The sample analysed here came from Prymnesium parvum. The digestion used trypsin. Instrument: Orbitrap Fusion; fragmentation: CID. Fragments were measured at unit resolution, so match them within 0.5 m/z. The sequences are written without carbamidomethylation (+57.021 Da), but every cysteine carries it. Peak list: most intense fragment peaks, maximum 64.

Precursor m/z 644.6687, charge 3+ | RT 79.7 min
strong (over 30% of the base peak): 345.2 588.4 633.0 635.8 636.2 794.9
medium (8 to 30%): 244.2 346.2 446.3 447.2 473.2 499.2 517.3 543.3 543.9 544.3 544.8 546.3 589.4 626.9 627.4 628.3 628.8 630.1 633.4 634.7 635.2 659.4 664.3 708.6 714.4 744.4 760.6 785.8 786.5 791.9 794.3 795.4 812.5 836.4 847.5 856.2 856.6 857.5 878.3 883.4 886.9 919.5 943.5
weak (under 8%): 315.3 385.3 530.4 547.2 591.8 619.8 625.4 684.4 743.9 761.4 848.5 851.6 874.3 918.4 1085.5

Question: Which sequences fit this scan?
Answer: AAATSAAVAAASAASTAAATTPK
Certainty: 0.99

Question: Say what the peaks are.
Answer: 345.2: y3+, 588.4: y6+, 446.3: y4+, 714.4: b9+, 244.2: y2+, 473.2: b6+, 659.4: y7+, 543.3: b14++, 517.3: y5+, 943.5: b12+, 589.4: y6+ 13C, 708.6: b18++, 760.6: y8+, 847.5: y9+, 743.9: b19++, 625.4: b8-H2O+, 1085.5: b14+, 315.3: b4+, 918.4: y10+